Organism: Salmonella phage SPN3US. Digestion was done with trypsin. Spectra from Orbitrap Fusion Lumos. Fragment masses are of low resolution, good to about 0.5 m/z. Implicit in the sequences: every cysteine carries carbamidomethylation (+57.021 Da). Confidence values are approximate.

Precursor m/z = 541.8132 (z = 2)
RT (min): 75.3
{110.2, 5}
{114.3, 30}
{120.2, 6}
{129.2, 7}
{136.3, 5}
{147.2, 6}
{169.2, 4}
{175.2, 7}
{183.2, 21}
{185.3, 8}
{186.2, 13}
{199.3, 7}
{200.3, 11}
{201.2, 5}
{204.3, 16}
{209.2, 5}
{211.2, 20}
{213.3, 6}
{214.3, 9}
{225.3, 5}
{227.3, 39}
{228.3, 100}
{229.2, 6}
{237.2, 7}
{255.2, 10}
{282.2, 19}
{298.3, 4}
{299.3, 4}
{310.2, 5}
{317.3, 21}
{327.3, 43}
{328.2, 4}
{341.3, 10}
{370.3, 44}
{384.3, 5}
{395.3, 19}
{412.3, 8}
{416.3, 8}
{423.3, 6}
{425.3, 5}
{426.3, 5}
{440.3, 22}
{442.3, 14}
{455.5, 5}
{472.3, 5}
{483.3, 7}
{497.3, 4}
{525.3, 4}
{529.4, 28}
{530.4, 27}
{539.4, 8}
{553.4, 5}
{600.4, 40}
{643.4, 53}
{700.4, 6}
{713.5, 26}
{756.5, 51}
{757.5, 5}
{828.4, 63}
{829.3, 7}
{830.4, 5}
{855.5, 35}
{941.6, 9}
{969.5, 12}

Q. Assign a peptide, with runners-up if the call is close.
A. (+42.01)-VLDLASPIGR (confidence 0.85); else something unlisted (confidence 0.15)

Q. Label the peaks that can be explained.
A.
- a1, 114.3
- y1, 175.2
- y2-H2O, 214.3
- a2, 227.3
- b2-H2O, 237.2
- b2, 255.2
- y3-H2O, 327.3
- b3, 370.3
- y4-NH3, 425.3
- y4, 442.3
- b4, 483.3
- y5, 529.4
- y6, 600.4
- y7, 713.5
- y8, 828.4
- y8 iso1, 829.3
- y9, 941.6

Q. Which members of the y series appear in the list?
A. y1, y4, y5, y6, y7, y8 and y9.